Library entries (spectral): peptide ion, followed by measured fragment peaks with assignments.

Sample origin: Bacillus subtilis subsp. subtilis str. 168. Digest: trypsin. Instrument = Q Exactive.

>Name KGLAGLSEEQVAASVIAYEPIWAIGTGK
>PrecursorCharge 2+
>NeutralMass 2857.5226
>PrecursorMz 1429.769
     Mass INTENSITY     label
=============================
 129.1024     0.066    y1-H2O
 130.0858     0.012    y1-NH3
 147.1130     0.025        y1
 159.0919     0.044    imm. W
 183.1499     0.051 int PI-CO
 186.1233     0.024        b2
 204.1347     0.073        y2
 211.1446     0.040    int PI
 211.7748     0.017
 235.1075     0.011    int AY
 242.1505     0.012   int GLA
 258.1242     0.023    int WA
 299.1724     0.024   int QVA
 299.2077     0.013        b3
 305.1819     0.097        y3
 309.1553     0.011
 326.1837     0.026
 329.1815     0.017  int AGLS
 344.1946     0.056    y4-H2O
 362.2033     0.512        y4
 369.2292     0.015
 370.2443     0.072        b4
 384.2591     0.023
 397.2238     0.079   int PIW
 412.2549     0.018
 427.2668     0.041        b5
 439.2715     0.011
 457.2733     0.036    y5-H2O
 468.2617     0.188  int PIWA
 475.2874     0.351        y5
 512.3548     0.027        a6
 528.3168     0.024    y6-H2O
 529.2805     0.013
 540.3506     0.162        b6
 546.3248     0.350        y6
 581.3452     0.071 int PIWAI
 627.3811     0.050        b7
 638.3713     0.012
 662.3503     0.026 b14-H2O++
 732.4042     0.267        y7
 739.4077     0.023
 756.4281     0.084        b8
 760.3711     0.019
 777.4279     0.037     b16++
 803.9351     0.012 b17-H2O++
 814.4035     0.018
 831.4045     0.015
 845.4800     0.014        y8
 885.4650     0.152        b9
 902.4906     0.014
 924.5345     0.022    y9-H2O
 926.5002     0.018
 942.5413     0.653        y9
 944.5089     0.048
 984.5305     0.016
1013.5315     0.159       b10
1053.5635     0.032   y10-H2O
1071.5822     0.192       y10
1084.5986     0.050       a11
1085.5887     0.025
1094.5933     0.020   b11-H2O
1095.5814     0.018
1112.5927     0.313       b11
1155.6239     0.024
1166.6218     0.016
1183.6288     0.207       b12
1192.6497     0.022
1193.1241     0.024
1234.6461     0.163       y11
1236.6663     0.019   b13-H2O
1254.6693     0.238       b13
1287.6797     0.015   y12-H2O
1305.6823     0.314       y12
1323.6840     0.014   b14-H2O
1324.6722     0.018   b14-NH3
1341.6993     0.082       b14
1412.7343     0.012
1418.7633     0.209       y13
1420.7894     0.049
1422.7528     0.053   b15-H2O
1440.7708     0.146       b15
1442.7517     0.014
1517.8408     0.046       y14
1553.8507     0.208       b16
1555.8479     0.022
1604.8842     0.073       y15
1606.8512     0.025
1624.8907     0.044       b17
1624.9052     0.066
1625.8730     0.063
1675.9318     0.065
1676.8940     0.059
1746.9403     0.232       y17
1787.9600     0.054       b18
1788.9365     0.064
1846.0063     0.051       y18
1917.0151     0.135       b19
2840.5366     0.091
2842.4929     0.076
2858.5273     1.000      prec
Confidence in the match: secure

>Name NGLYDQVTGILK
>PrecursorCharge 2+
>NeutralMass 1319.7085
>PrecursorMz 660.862
     Mass INTENSITY     label
=============================
 101.0712     0.050    imm. Q
 102.0554     0.027
 104.0169     0.026
 104.0534     0.012
 110.0717     0.072
 115.0506     0.018
 119.0498     0.013
 120.0811     0.126
 127.0506     0.080
 127.0865     0.014
 129.1026     0.141    y1-H2O
 130.0865     0.108    y1-NH3
 136.0639     0.013
 136.0758     0.667    imm. Y
 138.0913     0.034
 143.1180     0.106 int GL-CO
 144.0769     0.248        a2
 147.1127     0.189        y1
 157.0622     0.011
 157.1335     0.046
 159.0916     0.016
 171.1129     0.050    int GL
 172.0718     1.000        b2
 175.1192     0.043
 180.1133     0.013
 183.1487     0.014
 184.0600     0.020
 185.1283     0.020
 185.1649     0.012
 186.1239     0.040
 192.0681     0.025
 197.1282     0.019
 198.1238     0.012
 199.1805     0.022
 200.1398     0.034 int QV-CO
 201.1241     0.033    int VT
 210.3433     0.023
 210.3683     0.095
 219.9639     0.011
 223.1080     0.019
 224.0413     0.022
 226.1193     0.137
 228.1353     0.036    int QV
 239.1499     0.023
 240.1349     0.074
 242.1865     0.039    y2-H2O
 243.1376     0.013
 244.0932     0.055    int DQ
 249.1603     0.071
 251.1035     0.047 int YD-CO
 257.1616     0.099        a3
 260.1971     0.254        y2
 267.1449     0.097    b3-H2O
 268.1291     0.191    b3-NH3
 272.1613     0.069   int TGI
 279.0979     0.042    int YD
 285.1559     0.978        b3
 308.7375     0.013
 343.1606     0.036   int DQV
 369.1806     0.021
 371.2289     0.029  y7-NH3++
 373.2813     0.025        y3
 385.2435     0.020  int TGIL
 398.7705     0.012
 407.1555     0.070   int YDQ
 407.2102     0.012
 430.3037     0.167        y4
 454.2675     0.012
 461.2060     0.011
 466.1920     0.014
 483.2190     0.038
 506.2295     0.024
 531.3502     0.300        y5
 614.3127     0.036
 630.4188     0.154        y6
 646.2845     0.037
 647.2722     0.019
 664.2969     0.031
 727.3911     0.015
 740.4707     0.019    y7-H2O
 741.4548     0.060    y7-NH3
 756.3149     0.014
 758.4797     0.145        y7
 777.3748     0.038
 868.4287     0.013
 873.5060     0.482        y8
1018.5663     0.038    y9-H2O
1036.5665     0.787        y9
1149.6416     0.027       y10
1216.6578     0.044
Confidence in the match: secure

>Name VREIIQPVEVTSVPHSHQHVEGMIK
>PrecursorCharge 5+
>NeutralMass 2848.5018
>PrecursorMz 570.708
     Mass INTENSITY     label
=============================
 101.0714     0.159    imm. Q
 102.0555     0.029    imm. E
 105.0665     0.028
 110.0717     0.052    imm. H
 115.0503     0.029
 116.0711     0.030
 120.0817     0.023
 129.0661     0.033
 129.1024     0.141    y1-H2O
 130.0866     0.078    y1-NH3
 136.0760     0.077
 147.1129     0.100        y1
 159.1136     0.032
 161.1291     0.026
 166.0619     0.026
 169.1338     0.518
 171.0771     0.030
 171.1493     0.023
 173.1290     0.071
 175.1201     0.057
 181.0980     0.022
 183.1129     0.083
 185.0924     0.020
 189.0870     0.028
 193.0977     0.094
 197.1286     0.200
 201.1237     0.238
 207.1242     0.027
 210.9975     0.068
 211.1087     0.035
 213.0874     0.020
 221.0926     0.035
 224.0426     0.037
 229.1184     0.122
 230.1168     0.028
 234.0912     0.091
 235.1192     0.092
 235.6582     0.066
 239.1505     0.027    b2-NH3
 242.1516     0.021
 244.1672     0.025
 260.1969     0.053        y2
 262.0876     0.040
 270.1436     0.063
 306.1977     0.034      b5++
 312.1567     0.027
 326.1707     0.167   int PVE
 356.2275     0.042
 363.1657     0.037
 370.2255     0.034      b6++
 375.2347     0.025
 381.1783     0.040
 385.2199     0.072        b3
 399.1886     0.053
 409.2463     0.020
 417.1938     0.021
 418.7552     0.031      b7++
 425.2414     0.032  int PVEV
 448.2599     0.049        y4
 470.3107     0.085        a4
 498.3060     0.402        b4
 514.3742     0.023
 547.2847     0.094
 562.8238     0.032
 577.3034     0.052        y5
 583.2974     0.021     y10++
 583.3935     0.196        a5
 596.3092     0.018
 611.3882     0.476        b5
 626.3629     0.033
 628.4204     0.041
 629.4123     0.019
 633.3248     0.028
 650.3912     0.021
 660.3697     0.036
 676.3745     0.025        y6
 685.3358     0.025
 711.4550     0.035        a6
 722.4258     0.026    b6-NH3
 739.4470     0.434        b6
 750.3925     0.019
 756.3780     0.045
 761.4185     0.043
 762.3919     0.024
 765.4099     0.020
 813.4318     0.039        y7
 880.4416     0.141
 885.4176     0.057
 919.4886     0.062
 957.9867     0.064     y17++
1078.5529     0.025        y9
1121.5699     0.025
1141.6733     1.000
1165.5919     0.058       y10
1302.6429     0.051       y11
1381.6696     0.080   y12-H2O
1399.6918     0.732       y12
1585.7960     0.077       y14
1686.8428     0.243       y15
1785.9276     0.063       y16
Confidence in the match: secure

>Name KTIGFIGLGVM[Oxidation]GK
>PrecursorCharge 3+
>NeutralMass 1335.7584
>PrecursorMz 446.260
     Mass INTENSITY     label
=============================
 102.0555     0.085
 104.0170     0.102
 110.0717     0.272
 120.0814     0.507    imm. F
 129.1028     0.398    y1-H2O
 130.0865     0.180    y1-NH3
 136.0764     0.152
 143.1180     0.303
 147.1131     0.230        y1
 149.0231     0.097
 149.0450     0.056
 157.0974     0.052
 167.0564     0.098
 168.0564     0.070
 171.1133     0.142
 172.8603     0.032
 175.1190     0.112
 185.1650     0.069
 187.1078     0.047    y2-NH3
 192.0694     0.229
 199.0695     0.032
 201.1228     0.055
 204.1349     0.062        y2
 210.4024     0.070
 210.4275     0.137
 215.1396     0.039
 216.1364     0.071
 224.0411     0.039
 234.1456     0.145
 251.1039     0.088
 266.0370     0.052
 318.1869     0.042
 332.1948     0.131
 342.0188     0.058
 348.1198     0.205
 351.1696     0.146        y3
 359.0303     0.281
 360.0284     1.000
 400.2550     0.036        b4
 437.2143     0.032
 443.2618     0.169  y5-CH4SO
 471.1617     0.035
 507.2597     0.300        y5
 547.3223     0.214        b5
 559.3572     0.034
 613.3638     0.078  y7-CH4SO
 620.3460     0.057        y6
 677.3697     0.067        y7
 717.4353     0.050        b7
 797.3210     0.030
1123.9470     0.036
Confidence in the match: secure